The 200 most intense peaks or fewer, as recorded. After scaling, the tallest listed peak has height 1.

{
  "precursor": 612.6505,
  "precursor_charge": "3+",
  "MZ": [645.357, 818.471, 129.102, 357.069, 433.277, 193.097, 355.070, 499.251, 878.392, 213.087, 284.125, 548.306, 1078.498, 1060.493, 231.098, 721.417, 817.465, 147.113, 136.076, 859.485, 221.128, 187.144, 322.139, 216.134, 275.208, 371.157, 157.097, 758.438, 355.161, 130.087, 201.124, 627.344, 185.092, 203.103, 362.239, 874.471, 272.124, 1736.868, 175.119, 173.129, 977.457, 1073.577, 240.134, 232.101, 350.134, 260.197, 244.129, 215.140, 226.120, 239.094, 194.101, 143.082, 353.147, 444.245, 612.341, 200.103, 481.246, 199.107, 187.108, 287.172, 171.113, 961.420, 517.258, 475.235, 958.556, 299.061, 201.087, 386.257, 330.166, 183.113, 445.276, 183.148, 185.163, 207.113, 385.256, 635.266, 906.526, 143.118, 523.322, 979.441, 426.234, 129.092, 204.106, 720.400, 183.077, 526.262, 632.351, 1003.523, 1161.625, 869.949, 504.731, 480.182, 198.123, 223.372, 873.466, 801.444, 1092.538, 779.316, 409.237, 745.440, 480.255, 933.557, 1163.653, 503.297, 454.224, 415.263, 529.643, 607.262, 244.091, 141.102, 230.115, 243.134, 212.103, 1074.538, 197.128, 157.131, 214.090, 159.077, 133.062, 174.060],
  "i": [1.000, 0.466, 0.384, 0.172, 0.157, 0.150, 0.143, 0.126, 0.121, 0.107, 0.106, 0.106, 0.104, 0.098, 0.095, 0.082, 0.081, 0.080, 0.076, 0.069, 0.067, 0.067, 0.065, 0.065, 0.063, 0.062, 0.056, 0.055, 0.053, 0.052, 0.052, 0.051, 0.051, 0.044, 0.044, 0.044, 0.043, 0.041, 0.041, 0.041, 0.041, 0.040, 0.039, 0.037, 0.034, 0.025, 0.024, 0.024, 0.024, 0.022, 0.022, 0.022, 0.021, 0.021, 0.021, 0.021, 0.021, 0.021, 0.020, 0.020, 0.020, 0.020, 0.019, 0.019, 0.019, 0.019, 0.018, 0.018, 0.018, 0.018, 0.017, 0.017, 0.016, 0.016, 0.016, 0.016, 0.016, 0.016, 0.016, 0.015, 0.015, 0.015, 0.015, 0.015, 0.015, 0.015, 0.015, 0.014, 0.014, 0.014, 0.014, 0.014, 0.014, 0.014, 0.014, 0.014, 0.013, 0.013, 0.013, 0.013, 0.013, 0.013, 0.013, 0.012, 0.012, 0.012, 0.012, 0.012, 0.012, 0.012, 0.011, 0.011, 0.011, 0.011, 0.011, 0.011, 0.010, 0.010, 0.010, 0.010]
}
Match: VGDSFEKDVTLPDASKK (confidence 0.99)
Molecular formula: C80H130N20O29
Theoretical neutral mass: 1834.9313 Da
Bonds covered: 14 of 16
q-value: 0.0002
Protein match: AMP-activated protein kinase glycogen-binding domain-containing protein (BJF96_g7066, A0AA45AK35)
Residues: 35-51
Species: Verticillium dahliae
Neutral mass: 1834.930 Da
Stretches of unproven order: S4-E6
Fragment annotation:
y1 147.113
y2 275.208
y3 362.239
y4 433.277
y5 548.306
y6 645.357
y7 758.438
y8 859.485
y9 958.556
y10 1073.577
y16 1736.868
b2 157.097
b3 272.124
b6 635.266
b8 878.392
b9 977.457
b10 1078.498
y1-17 130.087
y4-18 415.263
y6-18 627.344
b10-18 1060.493
a2 129.102
a3 244.129
int(AS) 159.077
int(VT-28) 173.129
int(VT-18) 183.113
int(PD-28) 185.092
int(TL-28) 187.144
int(TL-18) 197.128
int(SK-18) 198.123
int(VT) 201.124
int(PD) 213.087
int(TL) 215.140
int(SK) 216.134
int(PDA) 284.125
int(ASK) 287.172
int(DSF) 350.134
int(PDAS) 371.157
int(KDVT) 444.245
int(PDASK) 499.251
int(PD) 13C 214.090

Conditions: The material is from Verticillium dahliae JR2. Sample details: strain: JR2; material: mycelium; medium: potato dextrose medium; time: 5 days growth; extract: GFP-Trap pull-down eluate. The protein sample was treated with trypsin for digestion. Acquired on Q Exactive HF. The peak lists were processed by MaxQuant, which moves fragments of known charge to their 1+ m/z.